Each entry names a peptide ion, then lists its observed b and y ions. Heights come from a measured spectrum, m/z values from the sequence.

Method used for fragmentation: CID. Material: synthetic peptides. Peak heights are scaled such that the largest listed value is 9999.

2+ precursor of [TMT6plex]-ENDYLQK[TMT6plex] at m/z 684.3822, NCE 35
Masse 359.21, Int. 1000 "b1"
Masse 376.28, Int. 1600 "y1"
Masse 473.26, Int. 500 "b2"
Masse 504.33, Int. 1300 "y2"
Masse 505.28, Int. 300 "y6^2"
Masse 588.28, Int. 9999 "b3"
Masse 617.42, Int. 1200 "y3"
Masse 751.35, Int. 1200 "b4"
Masse 780.48, Int. 8798 "y4"
Masse 864.43, Int. 1100 "b5"
Masse 895.51, Int. 600 "y5"
Masse 992.49, Int. 1500 "b6"
Masse 1009.55, Int. 1500 "y6"

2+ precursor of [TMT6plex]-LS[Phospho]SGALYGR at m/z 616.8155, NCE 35
Masse 175.12, Int. 200 "y1"
Masse 232.14, Int. 600 "y2"
Masse 343.25, Int. 2099 "b1"
Masse 395.20, Int. 2099 "y3"
Masse 508.29, Int. 2400 "y4"
Masse 510.25, Int. 1800 "b2"
Masse 579.32, Int. 1200 "y5"
Masse 597.28, Int. 500 "b3"
Masse 636.35, Int. 1800 "y6"
Masse 654.31, Int. 500 "b4"
Masse 723.38, Int. 9999 "y7"
Masse 725.34, Int. 1899 "b5"
Masse 838.43, Int. 2099 "b6"
Masse 890.38, Int. 600 "y8"
Masse 1001.49, Int. 1300 "b7"
Masse 1058.51, Int. 700 "b8"

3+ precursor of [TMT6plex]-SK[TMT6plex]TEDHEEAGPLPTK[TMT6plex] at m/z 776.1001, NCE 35
Masse 287.69, Int. 100 "y3^2"
Masse 376.28, Int. 1200 "y1"
Masse 388.26, Int. 400 "b3^2"
Masse 392.76, Int. 200 "y5^2"
Masse 452.78, Int. 900 "b4^2"
Masse 477.32, Int. 400 "y2"
Masse 510.29, Int. 6899 "b5^2"
Masse 574.38, Int. 7597 "y3"
Masse 578.82, Int. 1999 "b6^2"
Masse 643.34, Int. 4199 "b7^2"
Masse 654.36, Int. 900 "y10^2"
Masse 674.46, Int. 200 "b2"
Masse 687.46, Int. 700 "y4"
Masse 707.86, Int. 5297 "b8^2"
Masse 711.87, Int. 700 "y11^2"
Masse 743.38, Int. 9999 "b9^2"
Masse 784.51, Int. 2800 "y5"
Masse 820.42, Int. 1200 "b11^2"
Masse 826.92, Int. 100 "y13^2"
Masse 841.53, Int. 4099 "y6"
Masse 876.96, Int. 3100 "b12^2"
Masse 904.55, Int. 600 "b4"
Masse 912.57, Int. 1999 "y7"
Masse 976.01, Int. 500 "b14^2"
Masse 1005.55, Int. 200 "y14^2"
Masse 1019.58, Int. 1899 "b5"
Masse 1041.61, Int. 1100 "y8"
Masse 1156.64, Int. 300 "b6"
Masse 1170.66, Int. 300 "y9"
Masse 1307.72, Int. 1700 "y10"
Masse 1542.78, Int. 200 "b10"

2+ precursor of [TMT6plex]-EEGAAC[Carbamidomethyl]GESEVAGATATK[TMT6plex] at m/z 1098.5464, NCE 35
Masse 359.21, Int. 1400 "b1"
Masse 376.28, Int. 2400 "y1"
Masse 477.32, Int. 2500 "y2"
Masse 488.26, Int. 2300 "b2"
Masse 545.28, Int. 1500 "b3"
Masse 548.36, Int. 3100 "y3"
Masse 582.33, Int. 300 "y10^2"
Masse 616.31, Int. 4699 "b4"
Masse 649.41, Int. 3798 "y4"
Masse 675.36, Int. 300 "y12^2"
Masse 687.35, Int. 3899 "b5"
Masse 720.45, Int. 2099 "y5"
Masse 777.47, Int. 6098 "y6"
Masse 847.38, Int. 2099 "b6"
Masse 848.50, Int. 9999 "y7"
Masse 854.92, Int. 500 "y16^2"
Masse 904.40, Int. 1500 "b7"
Masse 947.57, Int. 3999 "y8"
Masse 1033.45, Int. 7099 "b8"
Masse 1076.61, Int. 2400 "y9"
Masse 1120.48, Int. 500 "b9"
Masse 1163.65, Int. 5698 "y10"
Masse 1249.52, Int. 5400 "b10"
Masse 1292.69, Int. 700 "y11"
Masse 1348.59, Int. 6601 "b11"
Masse 1349.71, Int. 5800 "y12"
Masse 1419.63, Int. 4199 "b12"
Masse 1476.65, Int. 2199 "b13"
Masse 1509.74, Int. 2800 "y13"
Masse 1547.68, Int. 2700 "b14"
Masse 1580.78, Int. 2800 "y14"
Masse 1648.73, Int. 800 "b15"
Masse 1651.82, Int. 300 "y15"
Masse 1708.84, Int. 1400 "y16"
Masse 1719.77, Int. 700 "b16"
Masse 1820.82, Int. 300 "b17"
Masse 1837.88, Int. 1400 "y17"

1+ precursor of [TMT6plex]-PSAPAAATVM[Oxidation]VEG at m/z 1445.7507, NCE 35
Masse 414.26, Int. 700 "b2"
Masse 485.29, Int. 2600 "b3"
Masse 582.34, Int. 400 "b4"
Masse 653.38, Int. 2800 "b5"
Masse 724.42, Int. 4499 "b6"
Masse 795.46, Int. 6098 "b7"
Masse 896.50, Int. 5800 "b8"
Masse 961.47, Int. 1400 "y10"
Masse 995.57, Int. 9999 "b9"
Masse 1032.50, Int. 200 "y11"
Masse 1142.61, Int. 4099 "b10"
Masse 1241.68, Int. 5600 "b11"
Masse 1370.72, Int. 6000 "b12"

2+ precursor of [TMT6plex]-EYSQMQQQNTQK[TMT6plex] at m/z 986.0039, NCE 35
Masse 359.21, Int. 5331 "b1"
Masse 376.28, Int. 6264 "y1"
Masse 488.27, Int. 133 "y6^2"
Masse 504.33, Int. 3601 "y2"
Masse 522.28, Int. 5200 "b2"
Masse 605.38, Int. 5331 "y3"
Masse 609.31, Int. 3867 "b3"
Masse 617.82, Int. 133 "y8^2"
Masse 719.42, Int. 9999 "y4"
Masse 737.37, Int. 8266 "b4"
Masse 847.48, Int. 6801 "y5"
Masse 868.41, Int. 8798 "b5"
Masse 975.54, Int. 3733 "y6"
Masse 996.47, Int. 5864 "b6"
Masse 1103.60, Int. 7333 "y7"
Masse 1124.52, Int. 6401 "b7"
Masse 1234.64, Int. 7333 "y8"
Masse 1252.58, Int. 5068 "b8"
Masse 1362.70, Int. 3332 "y9"
Masse 1366.63, Int. 3733 "b9"
Masse 1449.73, Int. 6664 "y10"
Masse 1467.67, Int. 2400 "b10"
Masse 1595.73, Int. 5864 "b11"
Masse 1612.80, Int. 4799 "y11"

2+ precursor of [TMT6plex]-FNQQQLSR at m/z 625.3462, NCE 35
Masse 175.12, Int. 200 "y1"
Masse 262.15, Int. 1300 "y2"
Masse 375.24, Int. 1600 "y3"
Masse 377.24, Int. 5097 "b1"
Masse 491.28, Int. 4399 "b2"
Masse 503.29, Int. 1800 "y4"
Masse 619.34, Int. 2700 "b3"
Masse 631.35, Int. 1000 "y5"
Masse 747.40, Int. 5898 "b4"
Masse 759.41, Int. 2500 "y6"
Masse 873.45, Int. 9999 "y7"
Masse 875.46, Int. 9301 "b5"
Masse 988.54, Int. 7001 "b6"
Masse 1075.57, Int. 6401 "b7"

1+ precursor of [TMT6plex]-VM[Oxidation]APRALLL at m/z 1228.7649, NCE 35
Masse 429.31, Int. 100 "y4"
Masse 476.27, Int. 200 "b2"
Masse 547.31, Int. 600 "b3"
Masse 644.36, Int. 200 "b4"
Masse 682.46, Int. 6801 "y6"
Masse 753.50, Int. 4299 "y7"
Masse 800.47, Int. 2099 "b5"
Masse 871.50, Int. 1400 "b6"
Masse 900.53, Int. 600 "y8"
Masse 984.59, Int. 1999 "b7"
Masse 1097.67, Int. 9999 "b8"

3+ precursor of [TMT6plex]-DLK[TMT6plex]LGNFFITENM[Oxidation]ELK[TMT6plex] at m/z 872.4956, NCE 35
Masse 345.20, Int. 1428 "b1"
Masse 376.28, Int. 3571 "y1"
Masse 464.82, Int. 714 "b4^2"
Masse 489.36, Int. 3571 "y2"
Masse 550.35, Int. 3571 "b6^2"
Masse 618.40, Int. 3571 "y3"
Masse 623.88, Int. 7143 "b7^2"
Masse 753.96, Int. 9999 "b9^2"
Masse 765.44, Int. 2142 "y4"
Masse 804.48, Int. 5000 "b10^2"
Masse 815.54, Int. 3571 "b3"
Masse 879.48, Int. 2142 "y5"
Masse 926.02, Int. 3571 "b12^2"
Masse 999.54, Int. 2142 "b13^2"
Masse 1008.52, Int. 2142 "y6"
Masse 1064.06, Int. 3571 "b14^2"
Masse 1109.57, Int. 5000 "y7"
Masse 1120.61, Int. 3571 "b15^2"
Masse 1136.14, Int. 2142 "y15^2"
Masse 1222.66, Int. 2142 "y8"
Masse 1246.76, Int. 714 "b7"
Masse 1393.82, Int. 714 "b8"
Masse 1506.91, Int. 1428 "b9"

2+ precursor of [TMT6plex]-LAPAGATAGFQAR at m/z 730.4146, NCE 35
Masse 343.25, Int. 3701 "b1"
Masse 414.29, Int. 4499 "b2"
Masse 511.34, Int. 100 "b3"
Masse 521.28, Int. 100 "y4"
Masse 523.77, Int. 100 "y11^2"
Masse 559.29, Int. 200 "y12^2"
Masse 578.30, Int. 400 "y5"
Masse 582.38, Int. 500 "b4"
Masse 639.40, Int. 300 "b5"
Masse 649.34, Int. 300 "y6"
Masse 710.44, Int. 600 "b6"
Masse 750.39, Int. 500 "y7"
Masse 811.49, Int. 400 "b7"
Masse 821.43, Int. 200 "y8"
Masse 878.45, Int. 800 "y9"
Masse 882.52, Int. 500 "b8"
Masse 939.55, Int. 600 "b9"
Masse 949.48, Int. 500 "y10"
Masse 1046.54, Int. 9999 "y11"
Masse 1086.61, Int. 400 "b10"
Masse 1117.57, Int. 3701 "y12"
Masse 1214.67, Int. 300 "b11"
Masse 1285.71, Int. 400 "b12"

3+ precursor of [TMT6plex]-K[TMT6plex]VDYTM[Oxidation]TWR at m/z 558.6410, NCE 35
Masse 401.27, Int. 9999 "b3^2"
Masse 544.25, Int. 909 "y8^2"
Masse 657.36, Int. 909 "b7^2"
Masse 873.39, Int. 1817 "y6"

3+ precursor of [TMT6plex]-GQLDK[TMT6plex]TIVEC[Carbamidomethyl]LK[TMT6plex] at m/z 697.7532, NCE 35
Masse 287.19, Int. 300 "b1"
Masse 376.28, Int. 1999 "y1"
Masse 415.25, Int. 700 "b2"
Masse 489.36, Int. 1300 "y2"
Masse 500.81, Int. 1300 "b5^2"
Masse 528.33, Int. 500 "b3"
Masse 546.32, Int. 200 "y7^2"
Masse 551.34, Int. 3601 "b6^2"
Masse 607.88, Int. 7797 "b7^2"
Masse 643.36, Int. 9301 "b4"
Masse 649.39, Int. 3401 "y3"
Masse 657.41, Int. 4099 "b8^2"
Masse 721.93, Int. 5097 "b9^2"
Masse 724.95, Int. 9999 "y8^2"
Masse 778.43, Int. 3501 "y4"
Masse 782.46, Int. 1000 "y9^2"
Masse 801.95, Int. 1600 "b10^2"
Masse 839.00, Int. 1100 "y10^2"
Masse 858.49, Int. 1000 "b11^2"
Masse 877.50, Int. 4599 "y5"
Masse 903.03, Int. 400 "y11^2"
Masse 990.59, Int. 1000 "y6"
Masse 1000.62, Int. 100 "b5"
Masse 1091.63, Int. 500 "y7"
Masse 1101.67, Int. 100 "b6"
Masse 1214.75, Int. 200 "b7"
Masse 1313.82, Int. 200 "b8"
Masse 1442.86, Int. 300 "b9"

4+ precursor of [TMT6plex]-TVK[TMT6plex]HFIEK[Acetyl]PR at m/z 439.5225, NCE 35
Masse 175.12, Int. 200 "y1"
Masse 272.17, Int. 800 "y2"
Masse 308.87, Int. 2700 "b4^3"
Masse 331.22, Int. 200 "b1"
Masse 342.71, Int. 300 "y5^2"
Masse 357.90, Int. 4199 "b5^3"
Masse 394.28, Int. 3899 "b3^2"
Masse 395.59, Int. 1899 "b6^3"
Masse 416.24, Int. 800 "y6^2"
Masse 430.29, Int. 400 "b2"
Masse 442.28, Int. 100 "y3"
Masse 462.81, Int. 9999 "b4^2"
Masse 475.62, Int. 200 "y9^3"
Masse 484.77, Int. 200 "y7^2"
Masse 495.31, Int. 700 "b8^3"
Masse 527.66, Int. 100 "b9^3"
Masse 536.34, Int. 3000 "b5^2"
Masse 571.32, Int. 6000 "y4"
Masse 592.88, Int. 300 "b6^2"
Masse 657.40, Int. 100 "b7^2"
Masse 684.40, Int. 2300 "y5"
Masse 742.46, Int. 100 "b8^2"
Masse 831.47, Int. 300 "y6"

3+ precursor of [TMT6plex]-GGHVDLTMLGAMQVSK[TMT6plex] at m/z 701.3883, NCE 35
Masse 376.28, Int. 1700 "y1"
Masse 404.73, Int. 100 "b6^2"
Masse 411.24, Int. 200 "y5^2"
Masse 446.76, Int. 600 "y6^2"
Masse 455.25, Int. 300 "b7^2"
Masse 463.31, Int. 5097 "y2"
Masse 520.77, Int. 700 "b8^2"
Masse 562.38, Int. 1999 "y3"
Masse 577.32, Int. 1300 "b9^2"
Masse 580.34, Int. 100 "b4"
Masse 597.33, Int. 200 "y9^2"
Masse 605.83, Int. 1800 "b10^2"
Masse 641.34, Int. 4299 "b11^2"
Masse 690.43, Int. 1200 "y4"
Masse 706.86, Int. 500 "b12^2"
Masse 761.91, Int. 100 "y12^2"
Masse 770.89, Int. 5400 "b13^2"
Masse 808.45, Int. 200 "b6"
Masse 811.45, Int. 200 "y13^2"
Masse 820.43, Int. 9999 "b14^2"
Masse 821.48, Int. 3200 "y5"
Masse 863.94, Int. 4199 "b15^2"
Masse 892.51, Int. 300 "y6"
Masse 909.50, Int. 100 "b7"
Masse 949.53, Int. 700 "y7"
Masse 1040.54, Int. 200 "b8"
Masse 1062.62, Int. 100 "y8"
Masse 1153.62, Int. 200 "b9"
Masse 1281.68, Int. 100 "b11"